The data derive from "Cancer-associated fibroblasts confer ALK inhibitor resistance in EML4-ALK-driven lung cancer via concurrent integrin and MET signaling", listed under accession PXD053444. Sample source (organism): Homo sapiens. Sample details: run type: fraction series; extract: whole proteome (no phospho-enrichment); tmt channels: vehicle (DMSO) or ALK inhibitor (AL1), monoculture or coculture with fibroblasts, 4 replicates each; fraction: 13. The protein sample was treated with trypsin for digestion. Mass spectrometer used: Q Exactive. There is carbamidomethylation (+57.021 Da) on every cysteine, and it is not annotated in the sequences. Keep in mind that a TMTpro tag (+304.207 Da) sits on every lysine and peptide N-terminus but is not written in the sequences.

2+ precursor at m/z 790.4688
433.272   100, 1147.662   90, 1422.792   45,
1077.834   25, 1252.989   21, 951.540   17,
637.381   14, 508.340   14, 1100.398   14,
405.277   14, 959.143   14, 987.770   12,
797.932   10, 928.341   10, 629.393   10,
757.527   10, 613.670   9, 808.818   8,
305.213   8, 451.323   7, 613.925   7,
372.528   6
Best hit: QPVSGAVEGK (99%)
PTMs: only the fixed ones
Calculated mass: 1578.9227 Da
Share of listed intensity explained: 59%
Backbone bonds with an ion: 5 of 9
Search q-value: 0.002
Observed mass: 1578.923 Da
Residues the ladder does not order: P2-V3, S4-V7
Marked peaks: 433.272 (b1); 1147.662 (y9); 951.540 (y7); 637.381 (y3); 508.340 (y2); 405.277 (a1); 629.393 (b3); 305.213 (cleaved tag); 451.323 (y1)